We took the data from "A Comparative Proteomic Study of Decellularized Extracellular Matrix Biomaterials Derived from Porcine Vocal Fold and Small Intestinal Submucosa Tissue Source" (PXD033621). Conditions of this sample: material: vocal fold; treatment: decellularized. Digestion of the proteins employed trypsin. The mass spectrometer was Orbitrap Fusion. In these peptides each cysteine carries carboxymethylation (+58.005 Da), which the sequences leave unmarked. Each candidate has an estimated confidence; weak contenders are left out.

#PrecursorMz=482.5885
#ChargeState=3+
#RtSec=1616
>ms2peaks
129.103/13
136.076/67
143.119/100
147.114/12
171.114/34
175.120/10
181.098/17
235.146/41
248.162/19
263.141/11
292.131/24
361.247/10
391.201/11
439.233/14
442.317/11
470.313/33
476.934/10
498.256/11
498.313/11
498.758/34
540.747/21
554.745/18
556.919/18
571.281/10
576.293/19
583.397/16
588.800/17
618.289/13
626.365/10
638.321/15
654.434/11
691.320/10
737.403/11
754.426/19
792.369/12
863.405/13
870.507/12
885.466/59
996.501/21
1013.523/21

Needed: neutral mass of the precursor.
It is 1444.744 Da, since (m/z − 1.00728) × 3 gives that value.

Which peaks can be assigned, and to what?
129.103 is y1-H2O, 136.076 is immonium Y, 143.119 is a2, 147.114 is y1, 171.114 is b2, 235.146 is int VY-CO, 248.162 is y2, 263.141 is int VY, 292.131 is int YQ, 361.247 is y3, 391.201 is int VYQ, 498.256 is y8-H2O(2+), 498.313 is y4, 498.758 is y8-NH3(2+), 588.800 is y9(2+), 626.365 is y5, 737.403 is y6-NH3, 754.426 is y6, 885.466 is y7, 996.501 is y8-NH3, 1013.523 is y8

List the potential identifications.
AVVYQMQQHLTK
Reliability: 0.99

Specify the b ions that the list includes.
b2.

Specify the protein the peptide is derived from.
DUF3456 domain-containing protein (A0A4X1VBV2), residues 63 to 74; number of other genes with the same peptide: 2.

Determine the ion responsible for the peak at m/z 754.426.
The signal at m/z 754.426 corresponds to y6, namely the last 6 residues (QQHLTK), charge 1+.

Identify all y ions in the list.
y1, y2, y3, y4, y5, y6, y7, y8 and y9.